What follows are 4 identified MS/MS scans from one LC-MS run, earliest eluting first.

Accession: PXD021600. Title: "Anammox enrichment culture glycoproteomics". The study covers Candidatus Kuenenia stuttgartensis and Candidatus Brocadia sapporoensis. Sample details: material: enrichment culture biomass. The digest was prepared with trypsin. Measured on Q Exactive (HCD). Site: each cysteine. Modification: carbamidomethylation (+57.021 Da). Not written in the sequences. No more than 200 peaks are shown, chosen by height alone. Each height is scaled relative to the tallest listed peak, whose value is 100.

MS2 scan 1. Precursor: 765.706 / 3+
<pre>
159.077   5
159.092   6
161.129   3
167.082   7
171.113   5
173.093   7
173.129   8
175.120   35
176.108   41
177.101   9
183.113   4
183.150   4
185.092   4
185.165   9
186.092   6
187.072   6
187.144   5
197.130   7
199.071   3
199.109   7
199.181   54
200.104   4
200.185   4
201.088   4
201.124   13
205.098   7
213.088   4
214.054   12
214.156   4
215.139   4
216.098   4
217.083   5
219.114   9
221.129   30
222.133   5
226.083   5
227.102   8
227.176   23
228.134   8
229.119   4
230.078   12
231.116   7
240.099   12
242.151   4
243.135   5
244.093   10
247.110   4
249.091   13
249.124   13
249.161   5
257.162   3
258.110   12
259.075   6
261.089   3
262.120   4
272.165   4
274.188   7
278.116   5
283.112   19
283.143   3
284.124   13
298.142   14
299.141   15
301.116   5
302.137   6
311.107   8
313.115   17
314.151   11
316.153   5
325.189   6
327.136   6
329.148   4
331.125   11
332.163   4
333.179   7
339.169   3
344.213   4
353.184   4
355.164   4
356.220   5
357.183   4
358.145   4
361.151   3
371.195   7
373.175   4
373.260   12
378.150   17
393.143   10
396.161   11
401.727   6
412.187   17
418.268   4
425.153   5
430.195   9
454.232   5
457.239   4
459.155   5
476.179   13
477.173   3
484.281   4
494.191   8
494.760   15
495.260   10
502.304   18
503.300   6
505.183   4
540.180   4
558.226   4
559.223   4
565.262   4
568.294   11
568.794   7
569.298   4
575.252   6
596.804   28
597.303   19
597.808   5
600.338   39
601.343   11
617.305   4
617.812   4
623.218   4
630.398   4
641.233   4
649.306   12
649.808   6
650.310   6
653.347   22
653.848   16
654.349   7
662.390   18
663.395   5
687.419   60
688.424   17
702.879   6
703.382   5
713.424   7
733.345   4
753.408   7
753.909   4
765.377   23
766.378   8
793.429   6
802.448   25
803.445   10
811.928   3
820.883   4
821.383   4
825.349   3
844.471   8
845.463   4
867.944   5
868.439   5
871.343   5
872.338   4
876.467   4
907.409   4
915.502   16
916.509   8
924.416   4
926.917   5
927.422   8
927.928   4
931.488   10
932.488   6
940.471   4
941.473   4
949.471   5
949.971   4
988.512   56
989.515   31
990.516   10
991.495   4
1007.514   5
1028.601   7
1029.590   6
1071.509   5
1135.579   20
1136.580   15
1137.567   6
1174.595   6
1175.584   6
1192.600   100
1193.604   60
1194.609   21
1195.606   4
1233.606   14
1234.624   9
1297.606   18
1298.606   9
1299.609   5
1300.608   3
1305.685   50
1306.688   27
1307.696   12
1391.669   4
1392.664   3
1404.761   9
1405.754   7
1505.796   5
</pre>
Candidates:
1. FTM[Oxidation]YNDTVIGFGEDGKEVVR with an M+2 precursor (secure, 99%)
Modified residues: oxidation on M3 | Theoretical neutral mass: 2292.0732 Da | Precursor neutral mass: 2294.096 Da (M+2 peak)
Interpreted peaks:
y1: 175.120
y2: 274.188
y3: 373.260
y4: 502.304
y5: 630.398
y6: 687.419
y6++: 344.213
y7: 802.448
y7++: 401.727
y8: 931.488
y9: 988.512
y9++: 494.760
y10: 1135.579
y10++: 568.294
y11: 1192.600
y11++: 596.804
y12: 1305.685
y12++: 653.347
y13: 1404.761
y13++: 702.879
y14: 1505.796
y14++: 753.408
y16++: 867.944
y17++: 949.471
b2: 249.124
b3: 396.161
y2-NH3: 257.162
y8-H2O++: 457.239
y11-H2O: 1174.595
y11-NH3: 1175.584
y17-H2O++: 940.471
b2-H2O: 231.116
b3-CH4SO: 332.163
b3-H2O: 378.150
b7-CH4SO: 825.349
b8-CH4SO: 924.416
b12-CH4SO: 1298.606
a2: 221.129
internal-GE-CO: 159.077
internal-IG: 171.113
internal-TV-CO: 173.129
internal-GF-CO: 177.101
internal-TV-H2O: 183.113
internal-GE: 187.072
internal-DT-H2O: 199.071
internal-TV: 201.124
internal-GF: 205.098
internal-DT: 217.083
internal-EV: 229.119
internal-ND: 230.078
internal-TM[Oxidation]: 249.091
internal-GFG: 262.120
internal-YN: 278.116
internal-M[Oxidation]Y-CO: 283.112
internal-DTV-H2O: 298.142
internal-M[Oxidation]Y: 311.107
internal-NDT-H2O: 313.115
internal-DTV: 316.153
internal-NDT: 331.125
internal-YND: 393.143
internal-M[Oxidation]YN: 425.153
internal-NDTV: 430.195
internal-YNDT: 494.191
internal-M[Oxidation]YND: 540.180
a2 isotope: 222.133
y9++ isotope: 495.260
y10++ isotope: 568.794
y10++ 2nd isotope: 569.298
y11++ isotope: 597.303
y11++ 2nd isotope: 597.808
y12++ isotope: 653.848
y12++ 2nd isotope: 654.349
y6 isotope: 688.424
y13++ isotope: 703.382
y14++ isotope: 753.909
y7 isotope: 803.445
y16++ isotope: 868.439
y8 isotope: 932.488
y17++ isotope: 949.971
y9 isotope: 989.515
y9 2nd isotope: 990.516
y10 isotope: 1136.580
y11 isotope: 1193.604
y11 2nd isotope: 1194.609
y11 3rd isotope: 1195.606
b12-CH4SO isotope: 1299.609
b12-CH4SO 2nd isotope: 1300.608
y12 isotope: 1306.688
y12 2nd isotope: 1307.696
y13 isotope: 1405.754

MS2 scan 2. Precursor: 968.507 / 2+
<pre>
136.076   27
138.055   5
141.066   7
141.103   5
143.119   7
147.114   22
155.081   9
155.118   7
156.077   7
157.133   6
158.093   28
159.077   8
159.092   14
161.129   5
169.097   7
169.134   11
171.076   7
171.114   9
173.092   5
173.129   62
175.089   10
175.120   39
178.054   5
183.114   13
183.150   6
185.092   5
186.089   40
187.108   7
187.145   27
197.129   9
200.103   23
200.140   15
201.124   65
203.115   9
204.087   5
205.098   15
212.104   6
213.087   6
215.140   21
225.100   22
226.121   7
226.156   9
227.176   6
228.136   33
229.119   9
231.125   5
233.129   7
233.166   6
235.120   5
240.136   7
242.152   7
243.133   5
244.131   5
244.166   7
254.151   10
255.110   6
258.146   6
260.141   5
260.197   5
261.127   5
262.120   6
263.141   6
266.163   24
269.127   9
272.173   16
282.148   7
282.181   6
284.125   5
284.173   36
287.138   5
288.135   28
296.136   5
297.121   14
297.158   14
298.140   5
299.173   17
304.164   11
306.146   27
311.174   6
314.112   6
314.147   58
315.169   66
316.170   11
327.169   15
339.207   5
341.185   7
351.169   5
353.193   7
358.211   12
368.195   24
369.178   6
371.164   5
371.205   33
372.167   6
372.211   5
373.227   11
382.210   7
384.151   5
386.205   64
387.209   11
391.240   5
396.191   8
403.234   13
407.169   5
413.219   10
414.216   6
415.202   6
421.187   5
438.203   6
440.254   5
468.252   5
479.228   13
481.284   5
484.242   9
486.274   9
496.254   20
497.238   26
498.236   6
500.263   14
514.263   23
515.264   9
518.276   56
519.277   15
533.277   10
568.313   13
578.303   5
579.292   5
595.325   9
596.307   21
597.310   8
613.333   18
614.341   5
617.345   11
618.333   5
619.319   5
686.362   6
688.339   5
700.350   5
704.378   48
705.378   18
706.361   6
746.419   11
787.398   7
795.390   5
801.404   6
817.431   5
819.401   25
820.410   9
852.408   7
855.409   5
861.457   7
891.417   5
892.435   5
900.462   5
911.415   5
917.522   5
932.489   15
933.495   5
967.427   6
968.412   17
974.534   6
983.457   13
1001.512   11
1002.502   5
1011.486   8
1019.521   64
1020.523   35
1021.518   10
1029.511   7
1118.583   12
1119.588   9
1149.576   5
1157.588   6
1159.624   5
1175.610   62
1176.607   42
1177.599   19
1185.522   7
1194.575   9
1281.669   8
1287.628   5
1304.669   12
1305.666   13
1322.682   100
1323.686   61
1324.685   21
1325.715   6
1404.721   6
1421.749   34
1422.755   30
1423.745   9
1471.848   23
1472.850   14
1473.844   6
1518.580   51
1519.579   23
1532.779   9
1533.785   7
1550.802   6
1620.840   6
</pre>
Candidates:
1. SLNAQVFGVSIDSVFSHK with an M+1 precursor (secure, 99%)
Modified residues: none | Theoretical neutral mass: 1933.9898 Da | Precursor neutral mass: 1934.999 Da (M+1 peak)
Interpreted peaks:
y1: 147.114
y2: 284.173
y3: 371.205
y4: 518.276
y5: 617.345
y6: 704.378
y7: 819.401
y8: 932.489
y9: 1019.521
y10: 1118.583
y11: 1175.610
y12: 1322.682
y13: 1421.749
y15: 1620.840
b2: 201.124
b3: 315.169
b4: 386.205
b5: 514.263
b6: 613.333
b8: 817.431
y2-H2O: 266.163
y3-H2O: 353.193
y4-H2O: 500.263
y6-H2O: 686.362
y9-H2O: 1001.512
y9-NH3: 1002.502
y12-H2O: 1304.669
y12-NH3: 1305.666
y13-NH3: 1404.721
y14-NH3: 1532.779
b2-H2O: 183.114
b3-H2O: 297.158
b3-NH3: 298.140
b4-H2O: 368.195
b4-NH3: 369.178
b5-H2O: 496.254
b5-NH3: 497.238
b6-H2O: 595.325
b6-NH3: 596.307
a2: 173.129
a4: 358.211
internal-NA-CO: 158.093
internal-VS-H2O: 169.097
internal-NA: 186.089
internal-VS: 187.108
internal-AQ: 200.103
internal-LN-CO: 200.140
internal-FG: 205.098
internal-SH: 225.100
internal-GVS-H2O: 226.121
internal-LN: 228.136
internal-ID: 229.119
internal-GVS: 244.131
internal-LNA: 299.173
internal-VFG: 304.164
internal-NAQ: 314.147
internal-FSH: 372.167
internal-VFGV: 403.234
internal-NAQV: 413.219
b3 isotope: 316.170
y3 isotope: 372.211
b4 isotope: 387.209
b5 isotope: 515.264
y4 isotope: 519.277
b6-NH3 isotope: 597.310
b6 isotope: 614.341
y6 isotope: 705.378
y7 isotope: 820.410
y8 isotope: 933.495
y9 isotope: 1020.523
y9 2nd isotope: 1021.518
y10 isotope: 1119.588
y11 isotope: 1176.607
y12 isotope: 1323.686
y12 2nd isotope: 1324.685
y13 isotope: 1422.755
y14-NH3 isotope: 1533.785

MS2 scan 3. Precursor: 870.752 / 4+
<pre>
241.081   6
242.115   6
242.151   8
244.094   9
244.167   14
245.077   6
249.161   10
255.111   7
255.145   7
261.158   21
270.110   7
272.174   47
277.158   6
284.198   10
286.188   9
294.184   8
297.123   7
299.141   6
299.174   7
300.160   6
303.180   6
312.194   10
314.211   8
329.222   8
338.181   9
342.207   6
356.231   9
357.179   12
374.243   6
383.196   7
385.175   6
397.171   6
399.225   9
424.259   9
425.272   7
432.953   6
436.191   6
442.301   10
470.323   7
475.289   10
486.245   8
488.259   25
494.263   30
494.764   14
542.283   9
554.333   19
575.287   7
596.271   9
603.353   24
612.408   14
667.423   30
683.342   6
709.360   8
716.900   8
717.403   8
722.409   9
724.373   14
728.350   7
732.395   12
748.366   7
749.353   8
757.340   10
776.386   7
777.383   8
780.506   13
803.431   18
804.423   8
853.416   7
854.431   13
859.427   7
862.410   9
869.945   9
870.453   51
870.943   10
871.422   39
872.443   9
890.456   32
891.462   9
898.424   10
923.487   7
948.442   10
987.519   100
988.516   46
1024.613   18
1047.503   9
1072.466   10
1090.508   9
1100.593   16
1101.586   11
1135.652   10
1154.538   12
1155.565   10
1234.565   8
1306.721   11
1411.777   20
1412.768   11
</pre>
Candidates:
1. SKIIGIDLGTSNSAAAVLIGGKPTIIPSAEGATIGGK with an M+2 precursor (probable, 85%)
2. something unlisted (outside chance, 15%)
Modified residues: none | Theoretical neutral mass: 3476.9454 Da | Precursor neutral mass: 3478.979 Da (M+2 peak)
Interpreted peaks:
y3: 261.158
y4: 374.243
y5: 475.289
y7: 603.353
y8: 732.395
y9: 803.431
y10: 890.456
y11: 987.519
y11++: 494.263
y12: 1100.593
y15: 1411.777
b3: 329.222
b4: 442.301
b6: 612.408
y4-H2O: 356.231
y10-H2O: 872.443
y12-NH3++: 542.283
b3-NH3: 312.194
b4-NH3: 425.272
internal-AAV: 242.151
internal-IIG: 284.198
internal-IDL: 342.207
internal-PSAE: 385.175
internal-IGID: 399.225
y11++ isotope: 494.764
y10 isotope: 891.462
y11 isotope: 988.516

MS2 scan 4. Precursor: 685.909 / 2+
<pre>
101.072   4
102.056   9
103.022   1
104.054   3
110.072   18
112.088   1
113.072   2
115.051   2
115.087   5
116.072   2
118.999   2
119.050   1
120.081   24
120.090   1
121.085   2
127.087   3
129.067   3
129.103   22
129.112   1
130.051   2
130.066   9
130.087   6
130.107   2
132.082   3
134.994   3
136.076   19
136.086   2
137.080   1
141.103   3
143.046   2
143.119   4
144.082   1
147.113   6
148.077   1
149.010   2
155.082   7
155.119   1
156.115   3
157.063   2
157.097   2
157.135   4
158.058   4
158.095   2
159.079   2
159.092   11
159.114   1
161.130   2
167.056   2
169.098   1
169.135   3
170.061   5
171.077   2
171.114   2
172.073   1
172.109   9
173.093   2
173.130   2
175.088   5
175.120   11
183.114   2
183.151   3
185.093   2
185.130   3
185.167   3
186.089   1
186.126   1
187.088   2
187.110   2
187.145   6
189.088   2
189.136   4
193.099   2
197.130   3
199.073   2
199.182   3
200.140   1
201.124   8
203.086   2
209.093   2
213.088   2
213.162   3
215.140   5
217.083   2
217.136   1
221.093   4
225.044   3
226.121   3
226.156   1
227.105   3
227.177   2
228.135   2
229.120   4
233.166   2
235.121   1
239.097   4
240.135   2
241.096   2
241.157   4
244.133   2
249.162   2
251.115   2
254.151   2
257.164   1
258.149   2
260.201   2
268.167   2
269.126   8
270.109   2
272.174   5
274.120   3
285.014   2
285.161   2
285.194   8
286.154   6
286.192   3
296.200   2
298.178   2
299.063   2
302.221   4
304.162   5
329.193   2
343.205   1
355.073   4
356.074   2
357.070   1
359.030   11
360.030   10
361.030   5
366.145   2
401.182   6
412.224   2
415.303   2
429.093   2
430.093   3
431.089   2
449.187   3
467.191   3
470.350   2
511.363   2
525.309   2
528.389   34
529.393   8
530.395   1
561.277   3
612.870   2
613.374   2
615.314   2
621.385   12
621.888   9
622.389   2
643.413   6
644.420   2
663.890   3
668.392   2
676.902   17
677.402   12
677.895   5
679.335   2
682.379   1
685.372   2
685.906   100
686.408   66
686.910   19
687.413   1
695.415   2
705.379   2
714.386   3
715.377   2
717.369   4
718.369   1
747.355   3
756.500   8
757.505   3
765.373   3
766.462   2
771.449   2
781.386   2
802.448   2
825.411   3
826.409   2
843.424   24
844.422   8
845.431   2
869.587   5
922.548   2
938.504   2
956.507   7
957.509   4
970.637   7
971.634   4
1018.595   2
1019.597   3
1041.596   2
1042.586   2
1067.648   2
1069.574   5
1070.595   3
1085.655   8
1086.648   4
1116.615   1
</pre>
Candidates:
1. ERDTLLDLILR[Methyl] (probable, 85%)
2. something unlisted (outside chance, 15%)
Modified residues: methylation on R11 | Theoretical neutral mass: 1369.7929 Da | Precursor neutral mass: 1369.803 Da
Interpreted peaks:
y1: 189.136
y2: 302.221
y3: 415.303
y4: 528.389
y5: 643.413
y6: 756.500
y7: 869.587
y8: 970.637
y9: 1085.655
y10++: 621.385
b2: 286.154
b3: 401.182
b5: 615.314
b7: 843.424
b8: 956.507
b9: 1069.574
y1-NH3: 172.109
y2-NH3: 285.194
y4-NH3: 511.363
y9-H2O: 1067.648
y10-NH3++: 612.870
b2-NH3: 269.126
b7-H2O: 825.411
b8-H2O: 938.504
a1: 102.056
a9: 1041.596
parent-H2O++: 676.902
parent++: 685.906
imm(R-NH3): 112.088
y4 isotope: 529.393
y4 2nd isotope: 530.395
y10-NH3++ isotope: 613.374
y10++ isotope: 621.888
y10++ 2nd isotope: 622.389
y5 isotope: 644.420
parent-H2O++ isotope: 677.402
parent++ isotope: 686.408
parent++ 2nd isotope: 686.910
parent++ 3rd isotope: 687.413
y6 isotope: 757.505
b7-H2O isotope: 826.409
b7 isotope: 844.422
b7 2nd isotope: 845.431
b8 isotope: 957.509
y8 isotope: 971.634